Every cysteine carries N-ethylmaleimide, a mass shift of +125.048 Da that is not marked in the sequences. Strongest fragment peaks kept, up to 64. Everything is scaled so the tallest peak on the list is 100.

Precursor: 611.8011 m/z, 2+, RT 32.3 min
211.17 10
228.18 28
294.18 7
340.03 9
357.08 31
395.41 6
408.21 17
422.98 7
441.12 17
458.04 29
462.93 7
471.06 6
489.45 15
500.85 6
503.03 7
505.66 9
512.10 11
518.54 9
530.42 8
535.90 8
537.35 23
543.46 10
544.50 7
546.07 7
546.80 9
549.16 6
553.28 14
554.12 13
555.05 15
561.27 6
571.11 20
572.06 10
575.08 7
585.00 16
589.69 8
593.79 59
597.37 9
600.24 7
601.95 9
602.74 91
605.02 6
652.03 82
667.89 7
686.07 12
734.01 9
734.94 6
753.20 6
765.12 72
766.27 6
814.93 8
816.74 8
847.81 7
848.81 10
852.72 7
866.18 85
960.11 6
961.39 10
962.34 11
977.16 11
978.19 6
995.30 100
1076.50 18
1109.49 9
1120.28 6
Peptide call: LNETLDENFK
Confidence in the match: near certain
Monoisotopic mass: 1221.5877 Da; Matched intensity: 63%; Bond coverage: 9 of 9; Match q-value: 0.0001; Protein's organism: Mus musculus; Precursor neutral mass: 1221.588 Da
Fragment ions: 228.18 = b2 | 294.18 = y2 | 340.03 = b3-NH3 | 357.08 = b3 | 408.21 = y3 | 441.12 = b4-NH3 | 458.04 = b4 | 537.35 = y4 | 553.28 = b5-H2O | 555.05 = y9++ | 571.11 = b5 | 572.06 = b5 M+1 | 602.74 = prec-H2O++ | 652.03 = y5 | 686.07 = b6 | 765.12 = y6 | 766.27 = y6 M+1 | 866.18 = y7 | 995.30 = y8 | 1076.50 = b9 | 1109.49 = y9

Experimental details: Protein cleavage by trypsin. MS/MS on Orbitrap Fusion Lumos, fragmentation by CID. The fragment scans are low resolution (about ±0.5 m/z).